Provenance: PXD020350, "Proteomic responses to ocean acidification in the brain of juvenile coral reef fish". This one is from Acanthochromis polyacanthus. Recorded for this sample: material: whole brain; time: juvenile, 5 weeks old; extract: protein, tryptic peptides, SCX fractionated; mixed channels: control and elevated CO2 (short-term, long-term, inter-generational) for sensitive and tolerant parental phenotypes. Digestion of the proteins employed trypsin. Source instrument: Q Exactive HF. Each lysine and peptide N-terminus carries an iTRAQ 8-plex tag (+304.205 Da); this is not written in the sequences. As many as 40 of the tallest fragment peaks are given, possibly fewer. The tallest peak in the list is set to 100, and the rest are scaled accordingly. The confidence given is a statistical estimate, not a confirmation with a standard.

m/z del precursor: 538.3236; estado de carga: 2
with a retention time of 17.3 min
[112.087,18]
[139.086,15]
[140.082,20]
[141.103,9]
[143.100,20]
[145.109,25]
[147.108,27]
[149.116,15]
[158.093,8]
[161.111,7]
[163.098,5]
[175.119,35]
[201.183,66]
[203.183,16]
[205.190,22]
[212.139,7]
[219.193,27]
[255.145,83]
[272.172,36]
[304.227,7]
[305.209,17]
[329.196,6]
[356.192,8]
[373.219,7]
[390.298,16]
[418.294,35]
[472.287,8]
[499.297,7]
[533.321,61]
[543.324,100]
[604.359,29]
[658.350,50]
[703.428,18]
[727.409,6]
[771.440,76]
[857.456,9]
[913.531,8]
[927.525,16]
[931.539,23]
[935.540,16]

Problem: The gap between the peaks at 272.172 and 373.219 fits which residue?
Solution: Taking the difference yields 101.047, in agreement with threonine (T), residue mass 101.048.

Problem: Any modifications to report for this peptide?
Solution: No, none to report.

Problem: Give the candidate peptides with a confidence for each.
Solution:
  IDAVTPR (confidence 99%)

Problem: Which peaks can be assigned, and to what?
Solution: 175.119 = y_1; 272.172 = y_2; 373.219 = y_3; 472.287 = y_4; 543.324 = y_5; 658.350 = y_6; 418.294 = b_1; 533.321 = b_2; 604.359 = b_3; 703.428 = b_4; 158.093 = y_1-NH3; 255.145 = y_2-NH3; 356.192 = y_3-NH3; 390.298 = a_1; 112.087 = imm. R-NH3

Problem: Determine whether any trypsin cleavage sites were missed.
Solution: There are none.

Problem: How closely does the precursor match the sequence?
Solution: The deviation from the calculated m/z of 538.3243 is -1.3 ppm.

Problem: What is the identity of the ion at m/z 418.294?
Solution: The annotation at m/z 418.294 is b_1, which stands for the first residue (I), charge 1+.

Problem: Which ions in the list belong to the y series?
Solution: y1, y2, y3, y4, y5 and y6.